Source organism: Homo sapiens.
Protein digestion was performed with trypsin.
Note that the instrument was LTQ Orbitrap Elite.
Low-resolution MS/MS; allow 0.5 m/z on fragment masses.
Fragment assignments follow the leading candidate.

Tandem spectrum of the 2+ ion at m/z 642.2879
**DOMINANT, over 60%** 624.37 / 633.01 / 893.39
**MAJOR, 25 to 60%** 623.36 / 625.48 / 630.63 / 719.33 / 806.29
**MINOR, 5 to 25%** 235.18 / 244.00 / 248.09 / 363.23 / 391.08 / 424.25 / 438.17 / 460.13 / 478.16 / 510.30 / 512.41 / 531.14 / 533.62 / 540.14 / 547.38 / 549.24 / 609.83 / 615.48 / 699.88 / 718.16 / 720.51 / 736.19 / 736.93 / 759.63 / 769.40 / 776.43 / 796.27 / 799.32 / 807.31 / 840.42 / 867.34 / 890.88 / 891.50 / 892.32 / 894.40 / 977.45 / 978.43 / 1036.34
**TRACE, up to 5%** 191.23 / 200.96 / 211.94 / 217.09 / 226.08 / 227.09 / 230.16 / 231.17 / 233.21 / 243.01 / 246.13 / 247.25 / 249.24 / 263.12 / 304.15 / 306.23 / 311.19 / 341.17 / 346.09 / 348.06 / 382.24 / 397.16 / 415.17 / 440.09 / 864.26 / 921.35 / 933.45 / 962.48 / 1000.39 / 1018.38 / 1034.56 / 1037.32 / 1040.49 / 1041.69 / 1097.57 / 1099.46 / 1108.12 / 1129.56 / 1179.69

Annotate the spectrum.
226.08 = b3-H2O; 230.16 = y2-H2O; 244.00 = b3; 248.09 = y2; 346.09 = y3-NH3; 363.23 = y3; 391.08 = b4; 460.13 = b5-H2O; 478.16 = b5; 549.24 = y11 2+; 633.01 = p-H2O 2+; 719.33 = y7; 720.51 = y7 iso1; 806.29 = y8; 807.31 = y8 iso1; 893.39 = y9; 894.40 = y9 iso1; 921.35 = b10; 1018.38 = b11-H2O; 1036.34 = b11; 1037.32 = b11 iso1; 1040.49 = y10; 1097.57 = y11

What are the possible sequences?
DAGFSSPDGSDPK(+4)
Posterior probability: 0.99